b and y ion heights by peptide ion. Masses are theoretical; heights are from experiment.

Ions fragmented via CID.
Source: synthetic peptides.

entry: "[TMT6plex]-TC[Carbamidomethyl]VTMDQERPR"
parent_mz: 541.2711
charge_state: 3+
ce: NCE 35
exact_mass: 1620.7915
peak_list:
  - mz: 175.1190
    intensity: 20
    assignment: "y1"
  - mz: 214.6400
    intensity: 23
    assignment: "y3(2+)"
  - mz: 272.1717
    intensity: 25
    assignment: "y2"
  - mz: 279.1613
    intensity: 4
    assignment: "y4(2+)"
  - mz: 331.2179
    intensity: 5
    assignment: "b1"
  - mz: 343.1906
    intensity: 100
    assignment: "y5(2+)"
  - mz: 400.7041
    intensity: 10
    assignment: "y6(2+)"
  - mz: 428.2728
    intensity: 8
    assignment: "y3"
  - mz: 466.2244
    intensity: 6
    assignment: "y7(2+)"
  - mz: 491.2485
    intensity: 30
    assignment: "b2"
  - mz: 516.7482
    intensity: 13
    assignment: "y8(2+)"
  - mz: 557.3154
    intensity: 9
    assignment: "y4"
  - mz: 566.2824
    intensity: 12
    assignment: "y9(2+)"
  - mz: 590.3170
    intensity: 27
    assignment: "b3"
  - mz: 646.2977
    intensity: 11
    assignment: "y10(2+)"
  - mz: 675.8208
    intensity: 23
    assignment: "b9(2+)"
  - mz: 685.3740
    intensity: 14
    assignment: "y5"
  - mz: 691.3646
    intensity: 25
    assignment: "b4"
  - mz: 724.3472
    intensity: 17
    assignment: "b10(2+)"
  - mz: 800.4009
    intensity: 7
    assignment: "y6"
  - mz: 822.4051
    intensity: 6
    assignment: "b5"
  - mz: 937.4321
    intensity: 56
    assignment: "b6"
  - mz: 1065.4906
    intensity: 2
    assignment: "b7"
  - mz: 1194.5332
    intensity: 9
    assignment: "b8"

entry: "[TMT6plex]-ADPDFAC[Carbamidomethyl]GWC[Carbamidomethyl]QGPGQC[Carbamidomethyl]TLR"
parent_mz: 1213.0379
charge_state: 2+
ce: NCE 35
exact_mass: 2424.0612
peak_list:
  - mz: 416.2343
    intensity: 100
    assignment: "b2"
  - mz: 549.2814
    intensity: 4
    assignment: "y4"
  - mz: 628.3140
    intensity: 59
    assignment: "b4"
  - mz: 677.3399
    intensity: 2
    assignment: "y5"
  - mz: 775.3824
    intensity: 14
    assignment: "b5"
  - mz: 790.3318
    intensity: 2
    assignment: "y13(2+)"
  - mz: 831.4141
    intensity: 19
    assignment: "y7"
  - mz: 846.4195
    intensity: 14
    assignment: "b6"
  - mz: 888.4356
    intensity: 29
    assignment: "y8"
  - mz: 899.3845
    intensity: 1
    assignment: "y15(2+)"
  - mz: 1005.4244
    intensity: 5
    assignment: "y17(2+)"
  - mz: 1006.4501
    intensity: 11
    assignment: "b7"
  - mz: 1016.4942
    intensity: 9
    assignment: "y9"
  - mz: 1062.9379
    intensity: 3
    assignment: "y18(2+)"
  - mz: 1063.4716
    intensity: 8
    assignment: "b8"
  - mz: 1176.5248
    intensity: 27
    assignment: "y10"
  - mz: 1249.5509
    intensity: 13
    assignment: "b9"
  - mz: 1362.6041
    intensity: 9
    assignment: "y11"
  - mz: 1409.5815
    intensity: 8
    assignment: "b10"
  - mz: 1419.6256
    intensity: 23
    assignment: "y12"
  - mz: 1537.6401
    intensity: 15
    assignment: "b11"
  - mz: 1579.6562
    intensity: 24
    assignment: "y13"
  - mz: 1594.6616
    intensity: 10
    assignment: "b12"
  - mz: 1650.6934
    intensity: 17
    assignment: "y14"
  - mz: 1748.7358
    intensity: 3
    assignment: "b14"
  - mz: 1797.7618
    intensity: 65
    assignment: "y15"
  - mz: 1876.7944
    intensity: 3
    assignment: "b15"
  - mz: 1912.7887
    intensity: 3
    assignment: "y16"

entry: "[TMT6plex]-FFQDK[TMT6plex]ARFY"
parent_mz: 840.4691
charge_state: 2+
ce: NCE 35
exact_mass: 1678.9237
peak_list:
  - mz: 377.2386
    intensity: 9
    assignment: "b1"
  - mz: 457.2765
    intensity: 15
    assignment: "y5(2+)"
  - mz: 485.2507
    intensity: 3
    assignment: "y3"
  - mz: 524.3070
    intensity: 7
    assignment: "b2"
  - mz: 556.2878
    intensity: 3
    assignment: "y4"
  - mz: 562.8289
    intensity: 2
    assignment: "b5(2+)"
  - mz: 578.8193
    intensity: 1
    assignment: "y7(2+)"
  - mz: 598.3474
    intensity: 2
    assignment: "b6(2+)"
  - mz: 652.3656
    intensity: 12
    assignment: "b3"
  - mz: 676.3979
    intensity: 33
    assignment: "b7(2+)"
  - mz: 749.9322
    intensity: 19
    assignment: "b8(2+)"
  - mz: 767.3926
    intensity: 100
    assignment: "b4"
  - mz: 913.5457
    intensity: 95
    assignment: "y5"
  - mz: 1028.5726
    intensity: 8
    assignment: "y6"
  - mz: 1124.6505
    intensity: 4
    assignment: "b5"
  - mz: 1156.6312
    intensity: 7
    assignment: "y7"
  - mz: 1195.6876
    intensity: 3
    assignment: "b6"
  - mz: 1303.6996
    intensity: 15
    assignment: "y8"

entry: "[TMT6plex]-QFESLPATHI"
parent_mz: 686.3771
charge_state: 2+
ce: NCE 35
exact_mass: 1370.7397
peak_list:
  - mz: 269.1608
    intensity: 17
    assignment: "y2"
  - mz: 269.6528
    intensity: 5
    assignment: "y5(2+)"
  - mz: 358.2288
    intensity: 5
    assignment: "b1"
  - mz: 370.2085
    intensity: 10
    assignment: "y3"
  - mz: 441.2456
    intensity: 3
    assignment: "y4"
  - mz: 505.2972
    intensity: 5
    assignment: "b2"
  - mz: 507.7664
    intensity: 3
    assignment: "y9(2+)"
  - mz: 538.2984
    intensity: 38
    assignment: "y5"
  - mz: 620.8298
    intensity: 100
    assignment: "b9(2+)"
  - mz: 634.3398
    intensity: 16
    assignment: "b3"
  - mz: 651.3824
    intensity: 8
    assignment: "y6"
  - mz: 721.3718
    intensity: 13
    assignment: "b4"
  - mz: 738.4145
    intensity: 8
    assignment: "y7"
  - mz: 834.4559
    intensity: 73
    assignment: "b5"
  - mz: 867.4570
    intensity: 2
    assignment: "y8"
  - mz: 931.5087
    intensity: 3
    assignment: "b6"
  - mz: 1002.5458
    intensity: 25
    assignment: "b7"
  - mz: 1014.5255
    intensity: 6
    assignment: "y9"
  - mz: 1103.5934
    intensity: 49
    assignment: "b8"

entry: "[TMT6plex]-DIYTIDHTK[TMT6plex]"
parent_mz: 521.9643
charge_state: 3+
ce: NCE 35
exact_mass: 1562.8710
peak_list:
  - mz: 239.1653
    intensity: 4
    assignment: "y2(2+)"
  - mz: 307.6948
    intensity: 45
    assignment: "y3(2+)"
  - mz: 345.1971
    intensity: 10
    assignment: "b1"
  - mz: 365.2083
    intensity: 23
    assignment: "y4(2+)"
  - mz: 376.2757
    intensity: 58
    assignment: "y1"
  - mz: 421.7503
    intensity: 3
    assignment: "y5(2+)"
  - mz: 458.2812
    intensity: 12
    assignment: "b2"
  - mz: 472.2741
    intensity: 4
    assignment: "y6(2+)"
  - mz: 477.3234
    intensity: 100
    assignment: "y2"
  - mz: 544.2847
    intensity: 33
    assignment: "b7(2+)"
  - mz: 553.8058
    intensity: 4
    assignment: "y7(2+)"
  - mz: 594.8085
    intensity: 45
    assignment: "b8(2+)"
  - mz: 610.3478
    intensity: 4
    assignment: "y8(2+)"
  - mz: 614.3823
    intensity: 26
    assignment: "y3"
  - mz: 621.3445
    intensity: 25
    assignment: "b3"
  - mz: 722.3922
    intensity: 46
    assignment: "b4"
  - mz: 729.4092
    intensity: 21
    assignment: "y4"
  - mz: 835.4763
    intensity: 22
    assignment: "b5"
  - mz: 842.4933
    intensity: 2
    assignment: "y5"
  - mz: 950.5032
    intensity: 85
    assignment: "b6"

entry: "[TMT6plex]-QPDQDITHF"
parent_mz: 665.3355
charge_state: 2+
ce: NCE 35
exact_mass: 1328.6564
peak_list:
  - mz: 303.1452
    intensity: 33
    assignment: "y2"
  - mz: 358.2288
    intensity: 25
    assignment: "b1"
  - mz: 404.1928
    intensity: 15
    assignment: "y3"
  - mz: 438.1983
    intensity: 2
    assignment: "y7(2+)"
  - mz: 455.2816
    intensity: 1
    assignment: "b2"
  - mz: 486.7247
    intensity: 1
    assignment: "y8(2+)"
  - mz: 517.2769
    intensity: 36
    assignment: "y4"
  - mz: 570.3085
    intensity: 41
    assignment: "b3"
  - mz: 582.7960
    intensity: 100
    assignment: "b8(2+)"
  - mz: 632.3038
    intensity: 15
    assignment: "y5"
  - mz: 698.3671
    intensity: 6
    assignment: "b4"
  - mz: 760.3624
    intensity: 15
    assignment: "y6"
  - mz: 813.3940
    intensity: 68
    assignment: "b5"
  - mz: 926.4781
    intensity: 53
    assignment: "b6"
  - mz: 972.4421
    intensity: 24
    assignment: "y8"
  - mz: 1027.5258
    intensity: 94
    assignment: "b7"